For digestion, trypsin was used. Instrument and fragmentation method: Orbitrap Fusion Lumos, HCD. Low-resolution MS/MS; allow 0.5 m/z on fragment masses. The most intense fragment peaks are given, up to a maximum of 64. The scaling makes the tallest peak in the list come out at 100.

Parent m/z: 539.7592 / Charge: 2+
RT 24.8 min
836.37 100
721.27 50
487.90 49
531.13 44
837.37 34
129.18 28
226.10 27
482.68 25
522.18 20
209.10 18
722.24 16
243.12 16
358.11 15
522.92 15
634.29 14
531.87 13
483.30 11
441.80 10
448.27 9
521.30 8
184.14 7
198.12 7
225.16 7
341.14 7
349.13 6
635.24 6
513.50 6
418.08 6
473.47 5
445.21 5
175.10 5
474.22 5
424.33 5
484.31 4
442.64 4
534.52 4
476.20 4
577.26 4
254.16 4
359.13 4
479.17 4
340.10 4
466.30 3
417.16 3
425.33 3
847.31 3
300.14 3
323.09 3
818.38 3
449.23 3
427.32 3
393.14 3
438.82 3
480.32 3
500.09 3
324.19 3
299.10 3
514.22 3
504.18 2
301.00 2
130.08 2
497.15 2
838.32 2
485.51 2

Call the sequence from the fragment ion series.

Precursor record: m/z 539.7592 | charge 2+ | neutral mass 1077.504 Da.

y series, C-terminal residue first, counted from water plus a proton (19.018):
y1 175.10: +156.08 = R
y3 349.13: +174.03 = a gap consistent with S + S
y4 448.27: +99.14 = V
y5 577.26: +128.99 = E
y6 634.29: +57.03 = G
y7 721.27: +86.98 = S
y8 836.37: +115.10 = D
Delta (MH+ - last y): 242.14 = a gap (could be E + L/I, or K/Q + N, in either order)

b ladder, starting at 1.007 for a proton, read from the N-terminus:
b2 243.12: +242.11 = a gap (could be E + L/I, or K/Q + N, in either order)
b3 358.11: +114.99 = D
b4 445.21: +87.10 = S

Sequence with mass gaps: (242.11 Da)DSGEV(174.03 Da)R.

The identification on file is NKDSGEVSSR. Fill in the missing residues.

NK weighs 242.138, for the gap of 242.11.
SS weighs 174.064, for the gap of 174.03.
Total: 1077.505 Da calculated, 1077.504 Da from the precursor.

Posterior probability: 99%
Peak annotations:
836.37: y8
721.27: y7
531.13: prec-H2O++
837.37: y8 isotope
226.10: b2-NH3
482.68: y9++
722.24: y7 isotope
243.12: b2
358.11: b3
634.29: y6
448.27: y4
225.16: b2-H2O
341.14: b3-NH3
349.13: y3
635.24: y6 isotope
445.21: b4
175.10: y1
577.26: y5
359.13: b3 isotope
340.10: b3-H2O
417.16: a4
818.38: y8-H2O
449.23: y4 isotope